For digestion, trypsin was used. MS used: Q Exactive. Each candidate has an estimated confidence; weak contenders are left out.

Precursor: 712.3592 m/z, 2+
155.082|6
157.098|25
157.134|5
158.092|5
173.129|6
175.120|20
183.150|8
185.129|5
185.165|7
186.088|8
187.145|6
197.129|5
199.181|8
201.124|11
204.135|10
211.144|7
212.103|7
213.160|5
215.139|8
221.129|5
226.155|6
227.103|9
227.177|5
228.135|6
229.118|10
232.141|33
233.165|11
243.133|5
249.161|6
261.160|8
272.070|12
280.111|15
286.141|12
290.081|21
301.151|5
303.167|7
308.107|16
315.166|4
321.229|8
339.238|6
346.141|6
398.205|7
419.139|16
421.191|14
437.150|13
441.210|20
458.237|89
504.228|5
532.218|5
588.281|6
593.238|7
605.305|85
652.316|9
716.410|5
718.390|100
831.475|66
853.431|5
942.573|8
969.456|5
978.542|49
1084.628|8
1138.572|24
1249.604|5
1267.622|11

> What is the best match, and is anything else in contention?
1. NVECFILFPEGR [99%]

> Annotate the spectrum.
175.12: y1 +R, 232.14: y2 +G, 458.24: y4 +PE, 605.31: y5 +F, 718.39: y6 +L, 831.48: y7 +I, 978.54: y8 +F, 593.24: b5, 1249.60: b11, 158.09: y1-NH3, 441.21: y4-NH3, 588.28: y5-NH3, 315.17: a3, 199.18: int(IL-CO), 201.12: int(VE-CO), 227.10: int(PE), 227.18: int(IL), 229.12: int(VE), 233.17: int(FI-CO), 261.16: int(FI)

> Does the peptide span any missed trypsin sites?
It has none.

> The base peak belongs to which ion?
mz=718.390; ion=y6; description=the last 6 residues (LFPEGR), charge 1+